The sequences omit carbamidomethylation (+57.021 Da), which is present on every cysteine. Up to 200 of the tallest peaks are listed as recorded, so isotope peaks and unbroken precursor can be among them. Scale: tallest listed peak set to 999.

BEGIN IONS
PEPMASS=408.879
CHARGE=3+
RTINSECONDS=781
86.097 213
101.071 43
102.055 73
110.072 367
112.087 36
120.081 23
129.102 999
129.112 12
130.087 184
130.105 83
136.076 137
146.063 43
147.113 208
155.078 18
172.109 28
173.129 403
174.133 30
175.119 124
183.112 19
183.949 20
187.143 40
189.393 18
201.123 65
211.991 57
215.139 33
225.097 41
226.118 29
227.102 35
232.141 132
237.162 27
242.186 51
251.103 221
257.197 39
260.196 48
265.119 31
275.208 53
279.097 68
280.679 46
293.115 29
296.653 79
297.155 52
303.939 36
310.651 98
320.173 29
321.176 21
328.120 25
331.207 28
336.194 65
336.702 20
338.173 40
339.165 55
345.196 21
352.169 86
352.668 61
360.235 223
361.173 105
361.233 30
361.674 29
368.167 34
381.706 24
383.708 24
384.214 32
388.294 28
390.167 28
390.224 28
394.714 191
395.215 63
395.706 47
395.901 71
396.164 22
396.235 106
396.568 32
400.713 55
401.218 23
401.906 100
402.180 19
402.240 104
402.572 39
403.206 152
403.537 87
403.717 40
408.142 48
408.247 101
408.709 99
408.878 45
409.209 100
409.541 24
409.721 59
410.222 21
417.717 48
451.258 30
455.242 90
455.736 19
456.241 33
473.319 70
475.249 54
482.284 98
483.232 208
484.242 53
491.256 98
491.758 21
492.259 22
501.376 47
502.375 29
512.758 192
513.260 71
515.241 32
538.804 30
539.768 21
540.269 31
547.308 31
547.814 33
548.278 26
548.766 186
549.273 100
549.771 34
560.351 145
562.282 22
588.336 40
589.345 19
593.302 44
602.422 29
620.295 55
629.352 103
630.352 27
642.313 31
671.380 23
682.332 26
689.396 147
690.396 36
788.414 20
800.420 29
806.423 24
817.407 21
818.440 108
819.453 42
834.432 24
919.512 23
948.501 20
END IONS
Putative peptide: KDYEESIKGR (prob. 99%)
Explained intensity: 27%
Backbone bonds with an ion: 9 of 9
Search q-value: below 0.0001
Protein: Nebulin (Neb, A0A571BF58)
Taxon: Mus musculus
Observed mass: 1223.615 Da
Order taken from the database: none
Peaks accounted for: 360.235 (y3), 86.097 (immonium L/I), 548.766 (y9++), 403.206 (precursor-NH3+++), 689.396 (y6), 560.351 (y5), 136.076 (immonium Y), 232.141 (y2), 175.119 (y1), 818.440 (y7), 549.273 (y9++ iso1), 491.256 (y8++), 403.537 (precursor-NH3+++ iso1), 102.055 (immonium E), 473.319 (y4), 336.194 (y6-H2O++), 400.713 (y7-H2O++), 408.142 (int DYE), 280.679 (y5++), 408.878 (precursor+++), 690.396 (y6 iso1), 112.087 (immonium R-NH3), 227.102 (b2-NH3), 549.771 (y9++ iso2), 226.118 (b2-H2O), 800.420 (y7-H2O), 390.167 (b3-NH3), 172.109 (y3-NH3++), 237.162 (y4++), 401.218 (y7-H2O++ iso1), 671.380 (y6-H2O), 492.259 (y8++ iso2), 539.768 (y9-H2O++), 491.758 (y8++ iso1), 345.196 (y6++)
Likely interfering peptide: RYYHTLIKK, 3+, precursor 407.91. Ions: 147.113 (y1), 275.208 (y2), 320.173 (b2), 388.294 (y3), 483.232 (b3), 501.376 (y4), 602.422 (y5), 620.295 (b4)

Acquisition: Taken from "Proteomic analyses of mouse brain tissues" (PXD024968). Sample species: Mus musculus. Digestion of the proteins employed trypsin. Mass spectrometer: Q Exactive HF. Fragmentation method: HCD.